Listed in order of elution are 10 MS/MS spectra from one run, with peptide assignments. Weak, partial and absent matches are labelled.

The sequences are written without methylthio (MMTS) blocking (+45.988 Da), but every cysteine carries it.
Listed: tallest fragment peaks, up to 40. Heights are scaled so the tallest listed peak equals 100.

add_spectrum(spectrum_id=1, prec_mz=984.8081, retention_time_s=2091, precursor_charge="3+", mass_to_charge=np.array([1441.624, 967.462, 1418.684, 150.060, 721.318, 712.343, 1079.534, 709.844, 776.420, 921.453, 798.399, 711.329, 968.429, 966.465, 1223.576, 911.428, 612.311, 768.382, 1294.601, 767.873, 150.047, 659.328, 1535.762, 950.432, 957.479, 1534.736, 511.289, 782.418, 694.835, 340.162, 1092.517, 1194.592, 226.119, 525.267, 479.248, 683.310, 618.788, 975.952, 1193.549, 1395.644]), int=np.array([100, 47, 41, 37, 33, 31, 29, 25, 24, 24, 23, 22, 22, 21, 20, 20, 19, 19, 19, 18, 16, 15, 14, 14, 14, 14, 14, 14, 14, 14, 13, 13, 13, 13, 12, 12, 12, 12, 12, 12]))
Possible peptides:
1. VPGNFHVSTHSATAQPQNPDMTHTIHK, 60%
Peak annotations: {"1079.534": "y9", "1418.684": "y12", "709.844": "y12++", "1534.736": "b15", "767.873": "b15++", "1092.517": "y20-H2O++", "921.453": "b9-H2O", "659.328": "b13-H2O++", "694.835": "b14-H2O++", "340.162": "int. PQN"}

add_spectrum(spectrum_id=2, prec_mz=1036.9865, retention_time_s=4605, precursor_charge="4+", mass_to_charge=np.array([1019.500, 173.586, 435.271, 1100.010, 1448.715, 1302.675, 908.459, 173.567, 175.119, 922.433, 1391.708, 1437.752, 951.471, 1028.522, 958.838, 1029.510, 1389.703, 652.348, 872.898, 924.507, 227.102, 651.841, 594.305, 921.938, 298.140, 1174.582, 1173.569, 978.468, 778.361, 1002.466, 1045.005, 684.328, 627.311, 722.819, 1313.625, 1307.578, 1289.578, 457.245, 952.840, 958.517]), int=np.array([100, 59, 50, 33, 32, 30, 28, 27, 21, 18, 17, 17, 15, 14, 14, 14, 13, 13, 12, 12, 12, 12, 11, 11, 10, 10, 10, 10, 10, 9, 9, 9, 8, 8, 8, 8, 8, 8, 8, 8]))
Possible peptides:
1. STVHDQEHIMEHLEGVIDQPEAEMSPQELQLHYFK, 90%
Mods: none | Molecular formula: C181H274N48O60S2 | Calculated monoisotopic mass: 4143.9306 Da | Error: -3.3 ppm
Peak annotations: {"457.245": "y3", "594.305": "y4", "1302.675": "y10", "651.841": "y10++", "1389.703": "y11", "1307.578": "b11", "722.819": "b12++", "921.938": "b16++", "978.468": "b17++", "1100.010": "b19++", "1289.578": "b11-H2O", "298.140": "int. PEA", "652.348": "y10++ isotope", "922.433": "b16++ isotope"}

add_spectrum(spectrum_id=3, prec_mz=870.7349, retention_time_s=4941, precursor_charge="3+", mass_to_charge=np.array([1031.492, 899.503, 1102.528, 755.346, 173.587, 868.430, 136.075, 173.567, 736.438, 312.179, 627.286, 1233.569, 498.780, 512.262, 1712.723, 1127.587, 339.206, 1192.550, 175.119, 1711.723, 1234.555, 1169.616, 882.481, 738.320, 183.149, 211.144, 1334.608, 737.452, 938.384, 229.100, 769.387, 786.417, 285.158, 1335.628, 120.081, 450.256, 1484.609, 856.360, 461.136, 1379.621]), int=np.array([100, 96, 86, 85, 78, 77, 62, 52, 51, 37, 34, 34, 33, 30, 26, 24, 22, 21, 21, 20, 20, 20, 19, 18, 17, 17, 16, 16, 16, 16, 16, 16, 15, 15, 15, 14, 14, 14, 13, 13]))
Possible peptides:
1. LPLQANVYPMCTMAYIQDAEHR, 99%
Mods: only the fixed ones | Molecular formula: C113H176N30O33S4 | Calculated monoisotopic mass: 2609.1899 Da | Error: -2.7 ppm
Peak annotations: {"175.119": "y1", "312.179": "y2", "512.262": "y4", "627.286": "y5", "755.346": "y6", "868.430": "y7", "1031.492": "y8", "1102.528": "y9", "1233.569": "y10", "1334.608": "y11", "1711.723": "y14", "856.360": "y14++", "211.144": "b2", "736.438": "b7", "899.503": "b8", "1127.587": "b10", "738.320": "y6-NH3", "882.481": "b8-NH3", "183.149": "a2", "229.100": "int. PM", "285.158": "int. ANV", "339.206": "int. PLQ", "136.075": "Imm-Y", "1712.723": "y14 isotope"}

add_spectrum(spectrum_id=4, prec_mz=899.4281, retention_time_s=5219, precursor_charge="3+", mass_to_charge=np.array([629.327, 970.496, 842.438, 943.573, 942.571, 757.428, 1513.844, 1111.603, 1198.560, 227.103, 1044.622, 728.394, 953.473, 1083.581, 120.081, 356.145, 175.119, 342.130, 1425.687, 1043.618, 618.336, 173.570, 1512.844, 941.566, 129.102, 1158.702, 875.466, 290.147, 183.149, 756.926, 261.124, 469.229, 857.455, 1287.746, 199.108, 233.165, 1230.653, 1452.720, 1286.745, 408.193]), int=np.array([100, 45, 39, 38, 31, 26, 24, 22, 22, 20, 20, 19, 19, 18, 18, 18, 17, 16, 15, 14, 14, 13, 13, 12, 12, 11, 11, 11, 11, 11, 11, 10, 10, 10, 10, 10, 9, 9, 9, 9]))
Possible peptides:
1. EKPYFPIPEDCTFIQNVPLEDR, 90%
Mods: only the fixed ones | Molecular formula: C122H182N28O37S2 | Calculated monoisotopic mass: 2695.2662 Da | Error: -1.4 ppm
Peak annotations: {"175.119": "y1", "290.147": "y2", "629.327": "y5", "728.394": "y6", "842.438": "y7", "970.496": "y8", "1083.581": "y9", "1230.653": "y10", "875.466": "b7", "953.473": "y8-NH3", "857.455": "b7-H2O", "199.108": "int. PE-CO", "227.103": "int. PE", "261.124": "int. PY", "342.130": "int. PED", "408.193": "int. PYF", "120.081": "Imm-F"}

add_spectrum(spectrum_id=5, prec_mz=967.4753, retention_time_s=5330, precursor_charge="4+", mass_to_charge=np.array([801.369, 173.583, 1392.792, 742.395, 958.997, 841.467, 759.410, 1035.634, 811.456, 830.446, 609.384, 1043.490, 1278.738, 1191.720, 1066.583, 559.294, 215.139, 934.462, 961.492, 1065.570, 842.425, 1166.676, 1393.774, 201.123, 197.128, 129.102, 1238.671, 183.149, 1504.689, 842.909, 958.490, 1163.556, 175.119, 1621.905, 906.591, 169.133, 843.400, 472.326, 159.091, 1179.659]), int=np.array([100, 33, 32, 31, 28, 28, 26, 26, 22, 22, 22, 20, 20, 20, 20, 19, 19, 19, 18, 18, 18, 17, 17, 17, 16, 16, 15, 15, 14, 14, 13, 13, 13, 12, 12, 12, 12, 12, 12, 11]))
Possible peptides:
1. SEAWADNRLPLTEAELALIATPPEDSDMASLQQQR, 90%
Mods: none | Molecular formula: C165H264N46O59S | Calculated monoisotopic mass: 3865.8792 Da | Error: -1.8 ppm
Peak annotations: {"175.119": "y1", "559.294": "y4", "759.410": "y6", "830.446": "y7", "961.492": "y8", "1163.556": "y10", "801.369": "y14++", "1043.490": "b9", "934.462": "b17++", "159.091": "Imm-W"}
Further peaks fit a co-eluting peptide: TLVTQNSGVEALIHAILR (2+, m/z 968.05): b2 215.139, y4 472.326, y5 609.384, y8 906.591, y9 1035.634, y11 1191.720, y13 1392.792, y15 1621.905

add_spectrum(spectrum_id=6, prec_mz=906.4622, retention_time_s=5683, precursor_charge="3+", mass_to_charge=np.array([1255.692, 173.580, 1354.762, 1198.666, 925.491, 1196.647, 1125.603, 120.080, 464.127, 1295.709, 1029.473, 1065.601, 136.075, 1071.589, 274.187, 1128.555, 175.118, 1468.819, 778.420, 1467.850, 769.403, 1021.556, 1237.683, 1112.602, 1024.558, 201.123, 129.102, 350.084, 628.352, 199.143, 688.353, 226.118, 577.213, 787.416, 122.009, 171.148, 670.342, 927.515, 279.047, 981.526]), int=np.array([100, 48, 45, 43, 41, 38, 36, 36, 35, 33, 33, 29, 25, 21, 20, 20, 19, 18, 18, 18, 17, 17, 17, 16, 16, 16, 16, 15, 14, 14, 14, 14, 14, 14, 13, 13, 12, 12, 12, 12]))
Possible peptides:
1. GGCEAIVDTGTSLLVGPVEEVKELQK, 90%
Mods: only the fixed ones | Molecular formula: C116H197N29O41S2 | Calculated monoisotopic mass: 2716.3663 Da | Error: -0.6 ppm
Peak annotations: {"1198.666": "y10", "1255.692": "y11", "628.352": "y11++", "1354.762": "y12", "1467.850": "y13", "1021.556": "y19++", "464.127": "b5", "577.213": "b6", "129.102": "y1-H2O", "1237.683": "y11-H2O", "350.084": "int. CEA"}

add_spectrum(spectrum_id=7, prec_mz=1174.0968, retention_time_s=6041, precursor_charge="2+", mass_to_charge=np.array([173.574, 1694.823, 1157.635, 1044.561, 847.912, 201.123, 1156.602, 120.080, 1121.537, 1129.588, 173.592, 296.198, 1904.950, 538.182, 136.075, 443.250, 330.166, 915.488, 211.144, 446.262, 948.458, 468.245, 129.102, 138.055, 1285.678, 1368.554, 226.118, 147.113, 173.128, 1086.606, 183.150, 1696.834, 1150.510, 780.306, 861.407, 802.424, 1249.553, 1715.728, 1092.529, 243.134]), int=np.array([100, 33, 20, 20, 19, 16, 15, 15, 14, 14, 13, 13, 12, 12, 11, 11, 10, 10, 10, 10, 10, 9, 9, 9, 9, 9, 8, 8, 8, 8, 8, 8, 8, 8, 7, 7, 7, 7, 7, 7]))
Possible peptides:
1. LSLEPLPCYQLELDAAVAEVK, 90%
Mods: only the fixed ones | Molecular formula: C105H171N23O33S2 | Calculated monoisotopic mass: 2346.1851 Da | Error: -2.6 ppm
Peak annotations: {"147.113": "y1", "446.262": "y4", "802.424": "y8", "1044.561": "y10", "1157.635": "y11", "1285.678": "y12", "1694.823": "y15", "847.912": "y15++", "1904.950": "y17", "201.123": "b2", "443.250": "b4", "129.102": "y1-H2O", "296.198": "b3-H2O", "173.128": "a2", "330.166": "int. SLE", "538.182": "int. PCYQ", "780.306": "int. PCYQLE", "136.075": "Imm-Y"}

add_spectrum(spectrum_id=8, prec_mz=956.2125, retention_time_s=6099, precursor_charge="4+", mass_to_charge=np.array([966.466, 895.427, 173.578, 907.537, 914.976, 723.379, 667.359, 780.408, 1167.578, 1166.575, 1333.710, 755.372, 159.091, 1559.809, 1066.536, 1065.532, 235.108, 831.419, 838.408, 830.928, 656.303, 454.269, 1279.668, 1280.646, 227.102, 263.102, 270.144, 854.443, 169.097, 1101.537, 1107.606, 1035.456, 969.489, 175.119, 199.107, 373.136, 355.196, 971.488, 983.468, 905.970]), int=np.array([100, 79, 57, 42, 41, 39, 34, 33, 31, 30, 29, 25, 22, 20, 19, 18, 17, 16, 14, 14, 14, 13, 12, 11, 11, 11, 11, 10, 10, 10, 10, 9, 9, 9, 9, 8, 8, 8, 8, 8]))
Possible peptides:
1. DFETLENWMLQTLNEEPATPEPEAEPPRAPELK, 90%
Mods: none | Molecular formula: C169H257N41O58S | Calculated monoisotopic mass: 3820.8142 Da | Error: +1.8 ppm
Peak annotations: {"907.537": "y8", "454.269": "y8++", "1107.606": "y10", "1333.710": "y12", "667.359": "y12++", "1559.809": "y14", "780.408": "y14++", "830.928": "y15++", "914.976": "y17++", "263.102": "b2", "905.970": "y17-H2O++", "235.108": "a2", "270.144": "int. PAT", "373.136": "int. NEE", "159.091": "Imm-W"}

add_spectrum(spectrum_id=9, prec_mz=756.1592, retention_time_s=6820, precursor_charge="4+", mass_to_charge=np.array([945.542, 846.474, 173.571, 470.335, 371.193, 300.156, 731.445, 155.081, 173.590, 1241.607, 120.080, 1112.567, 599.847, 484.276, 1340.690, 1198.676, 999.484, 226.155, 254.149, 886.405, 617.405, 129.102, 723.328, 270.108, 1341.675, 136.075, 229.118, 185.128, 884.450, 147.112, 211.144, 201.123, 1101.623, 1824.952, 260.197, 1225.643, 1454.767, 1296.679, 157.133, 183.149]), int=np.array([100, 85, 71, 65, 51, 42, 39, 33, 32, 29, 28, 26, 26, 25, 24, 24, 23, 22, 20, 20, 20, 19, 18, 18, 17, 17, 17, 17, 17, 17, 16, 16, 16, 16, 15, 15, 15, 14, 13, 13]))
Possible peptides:
1. ADIALVELLYHVEELDPGVVDNFPLLK, 90%
Mods: none | Molecular formula: C141H221N31O42 | Calculated monoisotopic mass: 3020.6110 Da | Error: -1.1 ppm
Peak annotations: {"147.112": "y1", "260.197": "y2", "470.335": "y4", "617.405": "y5", "731.445": "y6", "846.474": "y7", "945.542": "y8", "1198.676": "y11", "599.847": "y11++", "300.156": "b3", "371.193": "b4", "484.276": "b5", "1101.623": "b10", "129.102": "y1-H2O", "1296.679": "y12-NH3", "155.081": "int. PG", "157.133": "int. IA-CO", "183.149": "int. PL-CO", "185.128": "int. IA", "201.123": "int. DI-CO", "211.144": "int. PL", "229.118": "int. DI", "254.149": "int. PGV", "270.108": "int. DPG", "120.080": "Imm-F", "136.075": "Imm-Y"}

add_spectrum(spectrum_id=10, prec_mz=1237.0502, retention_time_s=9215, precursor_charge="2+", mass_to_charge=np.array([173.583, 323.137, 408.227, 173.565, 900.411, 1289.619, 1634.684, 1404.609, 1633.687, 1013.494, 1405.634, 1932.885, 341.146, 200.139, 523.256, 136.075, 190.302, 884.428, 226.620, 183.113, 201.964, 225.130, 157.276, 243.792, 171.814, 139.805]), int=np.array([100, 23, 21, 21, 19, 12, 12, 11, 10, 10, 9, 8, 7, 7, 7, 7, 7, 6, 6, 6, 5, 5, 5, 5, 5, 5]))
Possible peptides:
1. EPNISADLNDDFEISFCQTIR, 90%
Mods: only the fixed ones | Molecular formula: C105H161N27O38S2 | Calculated monoisotopic mass: 2472.0937 Da | Error: -3.2 ppm
Peak annotations: {"900.411": "y7", "1013.494": "y8", "1289.619": "y10", "1404.609": "y11", "1633.687": "y13", "1932.885": "y16", "341.146": "b3", "323.137": "b3-H2O", "523.256": "b5-H2O", "1634.684": "y13 isotope"}

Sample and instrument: The sample derives from Mus musculus. Sample conditions: material: lacrimal gland; strain: BALB/c; health: healthy control; time: 38 weeks of age; extract: urea lysate, S-Trap tryptic digest. Cleaved with trypsin. For these measurements the instrument was Orbitrap Fusion ETD and fragmentation was done by HCD.